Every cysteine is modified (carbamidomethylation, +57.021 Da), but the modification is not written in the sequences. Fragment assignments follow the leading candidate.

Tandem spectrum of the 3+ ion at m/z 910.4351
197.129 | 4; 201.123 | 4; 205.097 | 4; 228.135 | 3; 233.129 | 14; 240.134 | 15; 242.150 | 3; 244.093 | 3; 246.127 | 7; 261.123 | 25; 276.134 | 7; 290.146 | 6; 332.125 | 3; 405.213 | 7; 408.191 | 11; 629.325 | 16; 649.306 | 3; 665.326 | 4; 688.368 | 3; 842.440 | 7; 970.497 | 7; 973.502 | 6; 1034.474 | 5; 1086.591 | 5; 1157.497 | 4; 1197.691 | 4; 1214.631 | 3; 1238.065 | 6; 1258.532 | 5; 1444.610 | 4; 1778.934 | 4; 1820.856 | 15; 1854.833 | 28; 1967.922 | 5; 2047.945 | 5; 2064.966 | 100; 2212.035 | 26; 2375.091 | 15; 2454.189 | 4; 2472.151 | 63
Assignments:
- 290.146: y2 +DR
- 629.325: y5 +PLE
- 842.440: y7 +NV
- 970.497: y8 +Q
- 1854.833: y15
- 1967.922: y16 +I
- 2064.966: y17 +P
- 2212.035: y18 +F
- 2375.091: y19 +Y
- 2472.151: y20 +P
- 665.326: b5
- 2047.945: y17-NH3
- 240.134: b2-H2O
- 197.129: internal-VP
- 233.129: internal-PY-CO
- 242.150: internal-IQ
- 261.123: internal-PY
- 408.191: internal-PYF
Leading candidate: EKPYFPIPEDCTFIQNVPLEDR with a sodium ion in place of a proton (+21.982 Da) (unlocalised) [40%] / something unlisted [60%]

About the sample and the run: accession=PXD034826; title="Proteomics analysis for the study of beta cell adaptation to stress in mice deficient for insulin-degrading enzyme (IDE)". Organism: Mus musculus. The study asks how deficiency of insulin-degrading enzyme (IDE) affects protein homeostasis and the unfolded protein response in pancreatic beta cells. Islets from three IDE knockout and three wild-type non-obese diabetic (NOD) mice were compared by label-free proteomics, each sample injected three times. The protein sample was treated with trypsin for digestion. MS/MS acquired on timsTOF. Note that fragments of known charge are reported as if singly charged.